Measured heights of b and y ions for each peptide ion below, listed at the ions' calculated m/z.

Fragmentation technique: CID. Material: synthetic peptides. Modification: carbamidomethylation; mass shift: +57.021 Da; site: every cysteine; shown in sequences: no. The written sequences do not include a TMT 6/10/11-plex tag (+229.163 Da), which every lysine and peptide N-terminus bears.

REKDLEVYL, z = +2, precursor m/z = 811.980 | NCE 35
295.165 2 y2
386.271 3 b1
494.303 87 b4++
515.314 3 b2
550.845 9 b5++
615.366 100 b6++
636.360 1 y5
664.901 76 b7++
746.432 51 b8++
987.599 10 b4
1100.683 1 b5
1108.645 5 y7
1229.725 5 b6
1237.688 3 y8
1328.794 4 b7

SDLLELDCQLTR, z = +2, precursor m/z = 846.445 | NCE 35
276.167 1 y2
317.202 5 b1
389.251 1 y3
432.229 48 b2
517.309 4 y4
545.313 18 b3
630.834 3 y10++
658.397 21 b4
677.340 100 y5
787.440 35 b5
792.367 11 y6
900.524 14 b6
905.451 21 y7
1015.551 78 b7
1034.494 16 y8
1147.578 16 y9
1175.582 3 b8
1260.662 35 y10
1303.640 6 b9
1375.689 5 y11
1416.724 4 b10
1517.772 4 b11

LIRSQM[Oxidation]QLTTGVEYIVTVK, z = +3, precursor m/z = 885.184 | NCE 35
376.276 43 y1
475.344 25 y2
476.307 4 y6++
551.816 4 b7++
576.392 57 y3
608.358 7 b8++
658.882 7 b9++
675.460 75 y4
699.471 7 b4
709.405 11 b10++
737.916 21 b11++
776.463 43 y12++
787.450 39 b12++
788.544 36 y5
827.530 7 b5
840.493 11 y13++
851.972 50 b13++
914.010 4 y14++
933.503 89 b14++
951.608 25 y6
990.045 100 b15++
1021.556 7 y16++
1039.579 43 b16++
1080.650 36 y7
1090.103 43 b17++
1099.606 4 y17++
1139.638 18 b18++
1215.708 4 b8
1236.740 7 y9
1337.788 4 y10
1551.920 11 y12

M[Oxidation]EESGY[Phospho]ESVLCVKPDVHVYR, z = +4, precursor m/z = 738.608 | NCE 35
287.658 2 y4++
337.193 6 y5++
338.182 3 y2
377.206 7 b1
414.910 2 y8+++
437.251 5 y3
443.233 8 y7++
447.933 3 y9+++
501.276 5 y10+++
506.248 6 b2
538.971 26 y11+++
571.994 5 y12+++
574.310 9 y4
601.005 7 y13+++
621.861 20 y8++
635.291 16 b3
644.019 25 y14+++
671.396 28 y9++
673.378 12 y5
722.323 97 b4
725.029 31 y15+++
744.036 2 y16+++
751.411 58 y10++
773.047 5 y17+++
779.344 15 b5
788.405 5 y6
807.953 100 y11++
816.061 7 y18+++
839.060 5 b17+++
857.487 18 y12++
859.075 13 y19+++
872.083 8 b18+++
885.458 40 y7
901.003 20 y13++
926.437 8 b19+++
965.525 17 y14++
1022.374 11 b6
1033.983 7 b13++
1082.509 2 b14++
1087.039 3 y15++
1115.550 2 y16++
1140.022 8 b15++
1151.417 3 b7
1159.066 1 y17++
1223.587 1 y18++
1238.449 3 b8
1337.517 3 b9
1450.601 2 b10

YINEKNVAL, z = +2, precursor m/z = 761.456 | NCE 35
393.234 12 b1
506.318 8 b2
553.834 10 b5++
610.856 62 b6++
620.361 6 b3
660.390 100 b7++
695.908 84 b8++
749.403 10 b4
773.508 11 y5
902.551 5 y6
1016.594 17 y7
1106.661 1 b5
1129.678 16 y8

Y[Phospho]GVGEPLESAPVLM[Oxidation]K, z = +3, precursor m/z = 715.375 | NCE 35
262.159 2 y2++
318.701 4 y3++
368.235 1 y4++
376.276 39 y1
416.762 73 y5++
452.280 9 y6++
473.200 7 b1
495.796 6 y7++
523.311 26 y2
530.221 3 b2
560.318 30 y8++
616.860 6 y9++
629.290 8 b3
636.395 18 y3
665.386 13 y10++
686.311 14 b4
729.907 2 y11++
735.464 3 y4
758.418 2 y12++
807.952 3 y13++
815.354 50 b5
832.516 100 y5
836.463 2 y14++
903.553 7 y6
912.407 3 b6
990.586 8 y7
1025.491 8 b7
1119.628 2 y8
1154.533 5 b8
1241.565 4 b9
1312.602 26 b10
1508.724 2 b12

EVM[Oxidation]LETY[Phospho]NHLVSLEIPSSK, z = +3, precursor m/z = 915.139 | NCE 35
359.213 4 b1
376.276 12 y1
445.263 1 y6++
458.281 4 b2
463.308 3 y2
501.805 3 y7++
545.321 2 y8++
550.340 5 y3
605.317 4 b3
647.393 100 y4
651.398 6 y10++
718.401 6 b4
719.927 6 y11++
721.815 17 b9++
760.477 27 y5
778.357 33 b10++
827.891 68 b11++
847.443 9 b5
871.407 70 b12++
889.519 44 y6
898.463 13 y13++
927.949 4 b13++
948.491 2 b6
948.987 2 y14++
992.470 76 b14++
1002.603 8 y7
1013.508 2 y15++
1049.012 94 b15++
1070.050 3 y16++
1089.635 26 y8
1097.539 5 b16++
1141.055 3 b17++
1143.568 1 y17++
1184.571 3 b18++
1188.704 11 y9
1191.521 3 b7
1193.102 3 y18++
1301.788 9 y10
1305.564 12 b8
1438.847 1 y11
1442.622 1 b9
1654.775 1 b11

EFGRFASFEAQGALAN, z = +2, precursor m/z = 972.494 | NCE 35
359.213 3 b1
506.281 2 b2
586.309 2 b8++
644.336 1 y7
650.830 10 b9++
686.348 5 b10++
719.404 3 b4
750.378 27 b11++
778.888 38 b12++
814.407 100 b13++
866.472 2 b5
870.949 94 b14++
906.468 81 b15++
920.447 3 y9
937.509 7 b6
1007.479 2 y10
1024.541 3 b7
1171.610 6 b8
1300.652 13 b9
1371.689 7 b10
1438.707 1 y14
1499.748 6 b11
1556.770 2 b12
1585.776 2 y15
1627.807 3 b13

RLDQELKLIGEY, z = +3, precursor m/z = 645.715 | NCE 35
193.639 1 b1++
250.181 2 b2++
307.695 100 b3++
368.145 2 y3
371.724 3 b4++
386.271 2 b1
436.245 16 b5++
476.289 16 y6++
481.229 1 y4
492.787 5 b6++
499.355 1 b2
594.313 2 y5
597.353 3 y8++
614.382 7 b3
671.416 26 b7++
727.958 36 b8++
742.441 1 b4
784.500 32 b9++
813.011 15 b10++
871.484 2 b5
877.532 23 b11++
951.571 5 y6
984.568 1 b6
1064.655 5 y7
1321.756 21 y9

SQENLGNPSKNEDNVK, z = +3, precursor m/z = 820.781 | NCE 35
317.202 4 b1
376.276 18 y1
417.232 1 y5++
445.261 5 b2
475.344 6 y2
574.303 15 b3
589.387 61 y3
652.882 6 y7++
688.346 18 b4
704.414 12 y4
744.925 57 y9++
757.422 22 b10++
801.946 49 y10++
814.444 7 b11++
830.457 7 y11++
833.457 6 y5
858.452 9 b6
878.965 23 b12++
886.999 16 y12++
936.479 100 b13++
944.020 12 y13++
947.500 13 y6
972.495 30 b7
993.500 10 b14++
1008.542 7 y14++
1043.034 17 b15++
1069.548 1 b8
1072.571 7 y15++
1156.580 4 b9
1304.757 2 y7
1488.842 3 y9
1871.950 1 b13

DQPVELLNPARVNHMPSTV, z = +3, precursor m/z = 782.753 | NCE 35
345.197 3 b1
403.219 10 y4
473.256 2 b2
534.259 3 y5
604.814 11 y11++
669.377 2 b4
671.318 2 y6
718.377 1 y13++
731.914 8 b11++
798.419 6 b5
838.470 15 b13++
839.441 3 y15++
907.000 41 b14++
911.504 4 b6
972.520 100 b15++
1001.531 1 y18++
1024.588 2 b7
1138.631 2 b8
1208.620 3 y11
1322.663 1 y12

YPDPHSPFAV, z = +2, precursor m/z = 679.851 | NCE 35
393.234 2 b1
433.245 7 y4
463.732 1 b6++
520.277 4 y5
585.793 2 b8++
605.313 100 b3
621.311 11 b9++
754.388 76 y7
839.425 4 b5
926.457 10 b6